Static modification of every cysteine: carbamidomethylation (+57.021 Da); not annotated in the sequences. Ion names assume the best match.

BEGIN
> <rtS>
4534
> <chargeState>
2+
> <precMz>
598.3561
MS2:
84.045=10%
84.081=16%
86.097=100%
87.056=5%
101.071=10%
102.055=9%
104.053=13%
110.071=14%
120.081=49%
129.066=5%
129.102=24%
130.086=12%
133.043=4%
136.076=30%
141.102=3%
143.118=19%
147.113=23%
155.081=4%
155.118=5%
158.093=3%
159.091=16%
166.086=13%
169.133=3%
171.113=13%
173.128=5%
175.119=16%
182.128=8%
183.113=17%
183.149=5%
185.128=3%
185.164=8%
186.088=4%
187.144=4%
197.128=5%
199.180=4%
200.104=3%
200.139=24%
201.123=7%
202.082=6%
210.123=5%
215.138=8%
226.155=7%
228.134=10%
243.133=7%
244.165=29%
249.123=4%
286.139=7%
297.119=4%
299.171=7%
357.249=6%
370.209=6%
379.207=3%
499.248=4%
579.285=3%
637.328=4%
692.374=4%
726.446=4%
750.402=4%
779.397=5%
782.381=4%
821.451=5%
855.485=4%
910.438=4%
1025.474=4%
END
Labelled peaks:
- y1, 147.11
- y2, 244.17
- y3, 357.25
- y7, 726.45
- y8, 855.49
- b2, 228.13
- y1-H2O, 129.10
- y1-NH3, 130.09
- y2-H2O, 226.16
- b2-H2O, 210.12
- b6-H2O, 637.33
- b8-H2O, 821.45
- a1, 101.07
- a2, 200.14
- int. ANL, 299.17
- int. ANLA, 370.21
- imm. E-H2O, 84.05
- imm. K-NH3, 84.08
- imm. L/I, 86.10
- imm. N, 87.06
- imm. E, 102.06
Proposed peptides:
1. QVLEANLALPK - 0.99
Error: +0.4 ppm
Matched intensity: 47%
Measured neutral mass: 1194.698 Da

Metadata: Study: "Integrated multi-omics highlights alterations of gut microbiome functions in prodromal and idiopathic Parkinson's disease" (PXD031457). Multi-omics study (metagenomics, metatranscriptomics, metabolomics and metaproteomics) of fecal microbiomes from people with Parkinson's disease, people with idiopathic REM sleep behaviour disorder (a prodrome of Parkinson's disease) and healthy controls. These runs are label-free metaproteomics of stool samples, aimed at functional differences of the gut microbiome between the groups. Sample details: organism: human gut metagenome; material: feces. Proteins were digested with trypsin. Spectra from Q Exactive HF.